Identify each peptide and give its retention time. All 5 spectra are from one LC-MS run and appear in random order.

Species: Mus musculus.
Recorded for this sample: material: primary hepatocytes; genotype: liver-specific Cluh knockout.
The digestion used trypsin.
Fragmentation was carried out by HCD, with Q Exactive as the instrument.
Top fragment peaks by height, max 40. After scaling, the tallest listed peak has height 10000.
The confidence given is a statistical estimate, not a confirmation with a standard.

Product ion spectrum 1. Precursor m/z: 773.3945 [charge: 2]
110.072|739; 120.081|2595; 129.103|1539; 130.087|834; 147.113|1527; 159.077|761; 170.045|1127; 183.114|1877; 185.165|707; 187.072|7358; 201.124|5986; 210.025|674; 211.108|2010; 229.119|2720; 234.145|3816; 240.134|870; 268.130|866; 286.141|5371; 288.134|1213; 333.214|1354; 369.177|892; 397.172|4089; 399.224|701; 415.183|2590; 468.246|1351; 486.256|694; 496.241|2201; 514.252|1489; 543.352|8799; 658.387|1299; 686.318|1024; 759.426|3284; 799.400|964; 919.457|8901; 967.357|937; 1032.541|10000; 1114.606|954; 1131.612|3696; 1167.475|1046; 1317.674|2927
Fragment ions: y9 = 1032.541, y8 = 919.457, y5 = 543.352, internal-GE = 187.072, a2 = 201.124, b3 = 286.141, b4-H2O = 397.172, y2 = 234.145, y10 = 1131.612, y7 = 759.426, y12 = 1317.674, b2 = 229.119, b4 = 415.183, b5-H2O = 496.241, b2-H2O = 211.108, y1-H2O = 129.103, y1 = 147.113, b5 = 514.252, y3 = 333.214, b3-H2O = 268.130, y1-NH3 = 130.087, internal-GE-CO = 159.077, internal-GEVL = 399.224, a5 = 486.256
Possible identities:
1. EVGEVLC[Carbamidomethyl]TDPLVSK (confident)
RT (min): 123.4

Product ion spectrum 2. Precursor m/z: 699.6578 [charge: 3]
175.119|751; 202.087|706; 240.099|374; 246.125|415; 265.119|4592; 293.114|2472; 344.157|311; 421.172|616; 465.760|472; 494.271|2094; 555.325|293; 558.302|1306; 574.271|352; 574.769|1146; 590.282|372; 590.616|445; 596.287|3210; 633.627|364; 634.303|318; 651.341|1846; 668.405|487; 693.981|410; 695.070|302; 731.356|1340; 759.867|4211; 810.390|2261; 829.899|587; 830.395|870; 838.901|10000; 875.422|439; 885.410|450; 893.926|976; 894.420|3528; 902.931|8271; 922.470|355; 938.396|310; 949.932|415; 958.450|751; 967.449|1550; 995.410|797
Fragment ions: y15 2+ = 838.901, y16 2+ = 902.931, a2 = 265.119, y13 2+ = 759.867, y16-NH3 2+ = 894.420, b2 = 293.114, y14 2+ = 810.390, y9 2+ = 494.271, y11 2+ = 651.341, y17 2+ = 967.449, y12 2+ = 731.356, y10 2+ = 558.302, y16-H2O 2+ = 893.926, y15-NH3 2+ = 830.395, y1 = 175.119, y17-H2O 2+ = 958.450, b3 = 421.172, y15-H2O 2+ = 829.899, y8 2+ = 465.760, precursor-NH3 3+ = 693.981, internal-QGTG = 344.157
Possible identities:
1. YEQGTGC[Carbamidomethyl]WQGPNRSTTVR (confident)
RT (min): 55.8

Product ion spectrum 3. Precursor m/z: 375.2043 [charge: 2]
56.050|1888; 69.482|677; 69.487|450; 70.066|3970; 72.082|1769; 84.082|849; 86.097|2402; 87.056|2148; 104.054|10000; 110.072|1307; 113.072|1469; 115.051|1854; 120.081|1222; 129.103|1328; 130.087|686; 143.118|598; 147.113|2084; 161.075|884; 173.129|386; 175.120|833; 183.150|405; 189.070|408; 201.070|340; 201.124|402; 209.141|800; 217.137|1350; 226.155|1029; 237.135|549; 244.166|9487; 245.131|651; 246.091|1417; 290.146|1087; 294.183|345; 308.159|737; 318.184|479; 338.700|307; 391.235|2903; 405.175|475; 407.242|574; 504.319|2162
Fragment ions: imm M = 104.054, y2 = 244.166, imm P = 70.066, y3 = 391.235, imm L/I = 86.097, y4 = 504.319, a2 = 87.056, y1 = 147.113, b2 = 115.051, b3 = 246.091, internal-ML-CO = 217.137, y1-H2O = 129.103, imm F = 120.081, y2-H2O = 226.155, internal-GM-CO = 161.075, imm K-NH3 = 84.082, y1-NH3 = 130.087, internal-ML = 245.131, y5 2+ = 318.184, internal-GM = 189.070
Possible identities:
1. GGMLFPK (confident)
RT (min): 80.7

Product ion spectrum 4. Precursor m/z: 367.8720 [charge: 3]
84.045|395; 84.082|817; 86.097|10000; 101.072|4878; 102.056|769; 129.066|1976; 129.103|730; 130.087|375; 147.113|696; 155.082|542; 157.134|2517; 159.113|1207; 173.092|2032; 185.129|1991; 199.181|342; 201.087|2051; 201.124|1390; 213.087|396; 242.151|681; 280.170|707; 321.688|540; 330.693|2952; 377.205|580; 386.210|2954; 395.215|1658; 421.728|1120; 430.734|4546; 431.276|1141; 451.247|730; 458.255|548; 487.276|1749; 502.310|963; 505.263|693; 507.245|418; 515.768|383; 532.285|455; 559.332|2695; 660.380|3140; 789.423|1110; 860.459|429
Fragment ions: imm L/I = 86.097, a2 = 101.072, y9 2+ = 430.734, y7 = 660.380, y8-H2O 2+ = 386.210, y7 2+ = 330.693, y6 = 559.332, internal-AL-CO = 157.134, internal-AE = 201.087, internal-AE-CO = 173.092, internal-AL = 185.129, b2 = 129.066, y10 2+ = 487.276, y8 2+ = 395.215, y4 = 431.276, y9-H2O 2+ = 421.728, y8 = 789.423, y5 = 502.310, imm K-NH3 = 84.082, imm E = 102.056, y1-H2O = 129.103, y6 2+ = 280.170, y1 = 147.113, b3 = 242.151, y7-H2O 2+ = 321.688, y9 = 860.459, imm E-H2O = 84.045, y1-NH3 = 130.087
Possible identities:
1. GALAETGAGARK (confident)
RT (min): 18.4

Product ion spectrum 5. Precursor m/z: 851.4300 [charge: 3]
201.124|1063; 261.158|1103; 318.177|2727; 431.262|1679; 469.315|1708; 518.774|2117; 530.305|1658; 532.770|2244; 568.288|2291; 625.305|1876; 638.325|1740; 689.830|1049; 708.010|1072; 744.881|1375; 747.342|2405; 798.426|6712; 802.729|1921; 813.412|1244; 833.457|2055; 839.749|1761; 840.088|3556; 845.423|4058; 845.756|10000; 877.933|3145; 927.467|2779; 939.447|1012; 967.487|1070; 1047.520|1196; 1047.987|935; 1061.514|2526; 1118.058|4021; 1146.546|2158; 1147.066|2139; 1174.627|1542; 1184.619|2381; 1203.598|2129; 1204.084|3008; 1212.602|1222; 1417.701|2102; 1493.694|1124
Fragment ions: precursor-NH3 3+ = 845.756, b6 = 798.426, precursor-H2O 3+ = 845.423, b18 2+ = 1118.058, y15 2+ = 877.933, b7 = 927.467, y3 = 318.177, b17 2+ = 1061.514, b12 2+ = 747.342, b9 2+ = 568.288, b8 2+ = 532.770, b20 2+ = 1203.598, y12 = 1417.701, b10 2+ = 625.305, y4 = 431.262, y9 2+ = 530.305, y10 = 1174.627, y13 2+ = 744.881, y14 2+ = 813.412, b8-NH3 = 1047.520, b12 = 1493.694, y2 = 261.158, b11 2+ = 689.830, b15 2+ = 939.447
Possible identities:
1. WLRNIDEHANEDVERMLLGNK (confident)
RT (min): 140.8